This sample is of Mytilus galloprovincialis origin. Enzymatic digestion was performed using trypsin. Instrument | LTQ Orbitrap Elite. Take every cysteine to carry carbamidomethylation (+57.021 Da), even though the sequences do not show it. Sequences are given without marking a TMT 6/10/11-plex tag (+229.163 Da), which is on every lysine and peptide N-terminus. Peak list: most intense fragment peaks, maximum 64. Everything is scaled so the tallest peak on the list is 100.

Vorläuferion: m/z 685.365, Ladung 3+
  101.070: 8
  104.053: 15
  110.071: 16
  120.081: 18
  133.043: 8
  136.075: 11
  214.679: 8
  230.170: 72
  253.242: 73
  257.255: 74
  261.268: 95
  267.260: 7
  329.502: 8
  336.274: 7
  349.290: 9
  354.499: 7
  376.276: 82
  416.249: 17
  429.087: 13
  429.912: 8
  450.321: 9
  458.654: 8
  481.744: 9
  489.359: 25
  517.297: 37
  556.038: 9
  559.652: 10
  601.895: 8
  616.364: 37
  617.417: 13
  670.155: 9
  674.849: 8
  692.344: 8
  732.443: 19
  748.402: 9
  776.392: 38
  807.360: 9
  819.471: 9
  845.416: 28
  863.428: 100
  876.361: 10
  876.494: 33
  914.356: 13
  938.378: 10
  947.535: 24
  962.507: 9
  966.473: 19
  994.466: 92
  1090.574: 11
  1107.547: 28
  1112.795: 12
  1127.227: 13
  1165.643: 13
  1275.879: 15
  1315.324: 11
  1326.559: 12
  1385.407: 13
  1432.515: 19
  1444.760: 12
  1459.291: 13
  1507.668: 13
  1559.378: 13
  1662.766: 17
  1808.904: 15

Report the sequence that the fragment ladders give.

Given a precursor m/z of 685.365 and a charge of 3+, the neutral mass equals 2053.073 Da.

The y series is read from the C-terminus and starts from water plus a proton (19.018):
y1 376.276: +357.258 = K(+229.16)
y2 489.359: +113.083 = L/I
y3 617.417: +128.058 = Q
y4 732.443: +115.026 = D
y5 819.471: +87.028 = S
y6 876.494: +57.023 = G
y7 947.535: +71.041 = A
MH+ exceeds the last y ion by 1106.55, corresponding to an unread stretch

b-ion ladder, read starting at the N-terminus, from a single proton (1.007):
b1 416.249: +415.242 = W with the terminal +229.16
b2 517.297: +101.048 = T
b3 616.364: +99.067 = V
b4 776.392: +160.028 = C(+57.02)
b5 863.428: +87.036 = S
b6 994.466: +131.038 = M
b7 1107.547: +113.081 = L/I

The match is the peptide WTVCSMLAGSDQIK. Its calculated mass is 2053.074 Da. The masses do not tell L from I, so that choice is not read from the ladders.

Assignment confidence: 99%
Ions assigned:
- 101.070: Q immonium
- 104.053: M immonium
- 133.043: C(cam) immonium
- 230.170: intact tag
- 376.276: y1
- 416.249: b1
- 489.359: y2
- 517.297: b2
- 616.364: b3
- 617.417: y3
- 732.443: y4
- 748.402: a4
- 776.392: b4
- 819.471: y5
- 845.416: b5-H2O
- 863.428: b5
- 876.494: y6
- 947.535: y7
- 966.473: a6
- 994.466: b6
- 1107.547: b7